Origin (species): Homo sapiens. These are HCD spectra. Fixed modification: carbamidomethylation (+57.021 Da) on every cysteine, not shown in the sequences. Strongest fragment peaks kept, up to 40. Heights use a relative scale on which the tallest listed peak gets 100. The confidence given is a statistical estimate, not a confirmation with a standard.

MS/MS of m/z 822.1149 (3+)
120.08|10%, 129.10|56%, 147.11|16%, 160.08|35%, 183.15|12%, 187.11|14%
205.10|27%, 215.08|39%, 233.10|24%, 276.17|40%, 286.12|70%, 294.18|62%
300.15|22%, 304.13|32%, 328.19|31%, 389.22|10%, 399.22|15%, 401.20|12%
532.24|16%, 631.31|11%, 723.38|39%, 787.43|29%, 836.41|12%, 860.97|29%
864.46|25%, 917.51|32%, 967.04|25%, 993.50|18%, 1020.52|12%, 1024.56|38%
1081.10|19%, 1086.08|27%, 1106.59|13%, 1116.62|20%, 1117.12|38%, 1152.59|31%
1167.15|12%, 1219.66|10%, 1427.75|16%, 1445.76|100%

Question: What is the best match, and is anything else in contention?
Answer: MTALDVIFKPELLEGIREDFK
Est. probability: 0.90
Close rivals: nothing close

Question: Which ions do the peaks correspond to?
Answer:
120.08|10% immonium F, 129.10|56% y1-H2O, 147.11|16% y1, 160.08|35% ?, 183.15|12% ?, 187.11|14% ?
205.10|27% a2, 215.08|39% b2-H2O, 233.10|24% b2, 276.17|40% y2-H2O, 286.12|70% b3-H2O, 294.18|62% y2
300.15|22% internal ALD, 304.13|32% b3, 328.19|31% internal LDV, 389.22|10% ?, 399.22|15% internal ALDV, 401.20|12% internal TALD
532.24|16% b5, 631.31|11% b6, 723.38|39% y12++, 787.43|29% y13++, 836.41|12% ?, 860.97|29% y14++
864.46|25% y7, 917.51|32% y15++, 967.04|25% y16++, 993.50|18% y8, 1020.52|12% ?, 1024.56|38% y17++
1081.10|19% y18++, 1086.08|27% b19++, 1106.59|13% y9, 1116.62|20% b10, 1117.12|38% ?, 1152.59|31% ?
1167.15|12% y20++, 1219.66|10% y10, 1427.75|16% y12-H2O, 1445.76|100% y12

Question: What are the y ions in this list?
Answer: y1, y2, y7, y8, y9, y10, y12, y13, y14, y15, y16, y17, y18 and y20.